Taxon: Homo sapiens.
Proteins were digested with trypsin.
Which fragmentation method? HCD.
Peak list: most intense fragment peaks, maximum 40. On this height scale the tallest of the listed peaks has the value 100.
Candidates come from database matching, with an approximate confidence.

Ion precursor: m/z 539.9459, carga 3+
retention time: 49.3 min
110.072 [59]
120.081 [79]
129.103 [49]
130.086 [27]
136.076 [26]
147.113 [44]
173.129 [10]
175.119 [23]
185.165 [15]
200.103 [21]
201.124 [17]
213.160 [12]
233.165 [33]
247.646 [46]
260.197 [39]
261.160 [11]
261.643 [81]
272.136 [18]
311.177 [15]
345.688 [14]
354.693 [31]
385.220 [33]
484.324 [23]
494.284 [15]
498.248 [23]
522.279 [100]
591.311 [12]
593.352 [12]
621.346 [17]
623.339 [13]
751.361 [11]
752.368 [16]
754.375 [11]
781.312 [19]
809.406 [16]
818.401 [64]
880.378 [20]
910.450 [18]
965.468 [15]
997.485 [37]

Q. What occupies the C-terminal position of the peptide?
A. Lysine [K].

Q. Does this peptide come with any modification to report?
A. No, none to report.

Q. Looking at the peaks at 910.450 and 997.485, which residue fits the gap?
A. The gap amounts to 87.035; the matching residue is serine (S) at residue mass 87.032.

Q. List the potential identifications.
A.
1. RDLHVSTGEFTDLK (99%)

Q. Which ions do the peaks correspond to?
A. 522.279 = b4, 261.643 = b4 2+, 120.081 = imm. F, 110.072 = imm. H, 129.103 = y1-H2O, 147.113 = y1, 260.197 = y2, 997.485 = y9, 385.220 = b3, 354.693 = b6 2+, 130.086 = y1-NH3, 498.248 = b9 2+, 910.450 = y8, 272.136 = b2, 621.346 = b5, 809.406 = y7, 494.284 = a4, 311.177 = b5 2+, 345.688 = b6-H2O 2+, 623.339 = y5, 593.352 = a5

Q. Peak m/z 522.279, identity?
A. Assignment for m/z 522.279: b4, i.e. the first 4 residues (RDLH), charge 1+.

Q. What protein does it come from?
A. Centromere/kinetochore protein zw10 homolog (ZW10, O43264), residues 83 to 96.